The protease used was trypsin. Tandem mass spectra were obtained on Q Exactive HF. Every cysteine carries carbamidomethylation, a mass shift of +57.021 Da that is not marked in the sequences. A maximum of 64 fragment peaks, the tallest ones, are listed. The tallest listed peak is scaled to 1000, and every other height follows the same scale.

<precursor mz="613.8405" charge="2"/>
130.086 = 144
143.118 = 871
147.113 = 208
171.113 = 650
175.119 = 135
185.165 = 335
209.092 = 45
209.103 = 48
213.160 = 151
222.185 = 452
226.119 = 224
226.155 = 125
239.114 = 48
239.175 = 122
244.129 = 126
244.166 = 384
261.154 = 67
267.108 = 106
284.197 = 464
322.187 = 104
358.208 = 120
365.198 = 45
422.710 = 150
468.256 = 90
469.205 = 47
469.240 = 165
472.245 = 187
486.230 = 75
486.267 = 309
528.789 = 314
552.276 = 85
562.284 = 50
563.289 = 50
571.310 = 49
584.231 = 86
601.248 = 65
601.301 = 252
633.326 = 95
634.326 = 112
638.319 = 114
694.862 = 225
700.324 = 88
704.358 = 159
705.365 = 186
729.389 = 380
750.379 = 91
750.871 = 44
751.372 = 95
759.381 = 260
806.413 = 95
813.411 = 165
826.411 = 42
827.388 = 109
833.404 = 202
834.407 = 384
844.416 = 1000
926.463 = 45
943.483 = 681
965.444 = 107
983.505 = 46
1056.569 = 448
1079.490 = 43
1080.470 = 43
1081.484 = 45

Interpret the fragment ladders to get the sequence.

From precursor m/z 613.8405 and charge 2+, the neutral mass comes to 1225.666 Da.

y ions: C-terminus first, starting mass water plus a proton (19.018):
y1 147.113: +128.095 = K
y2 244.166: +97.053 = P
y3 358.208: +114.042 = N
y4 486.267: +128.059 = Q
y6 729.389: +243.122 = a gap consistent with D + K, or R + S
y7 844.416: +115.027 = D
y8 943.483: +99.067 = V
y9 1056.569: +113.086 = L/I
Last y -> MH+ (whole peptide): 170.10 = a gap consistent with A + V, or G + L/I

From the N-terminus, the b series, with one proton (1.007) as its origin:
b2 171.113: +170.106 = a gap consistent with A + V, or G + L/I
b3 284.197: +113.084 = L/I

From these steps alone: [170.106 Da]LVD[243.122 Da]QNPK. L = Leu or Ile.

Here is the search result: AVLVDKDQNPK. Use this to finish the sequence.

Gap 170.106 -> AV (170.106)
Gap 243.122 -> KD (243.122)
Whole peptide: calculated 1225.667 Da, measured 1225.666.

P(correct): 99%
Assignments: 844.42: y7 | 143.12: a2 | 943.48: y8 | 171.11: b2 | 284.20: b3 | 1056.57: y9 | 244.17: y2 | 729.39: y6 | 185.17: int VL-CO | 528.79: y9^2+ | 486.27: y4 | 147.11: y1 | 472.25: y8^2+ | 469.24: y4-NH3 | 213.16: int VL | 422.71: y7^2+ | 130.09: y1-NH3 | 244.13: int DK | 226.16: y2-H2O | 358.21: y3 | 827.39: y7-NH3 | 468.26: y4-H2O | 486.23: int KDQN | 926.46: y8-NH3 | 365.20: y6^2+ | 826.41: y7-H2O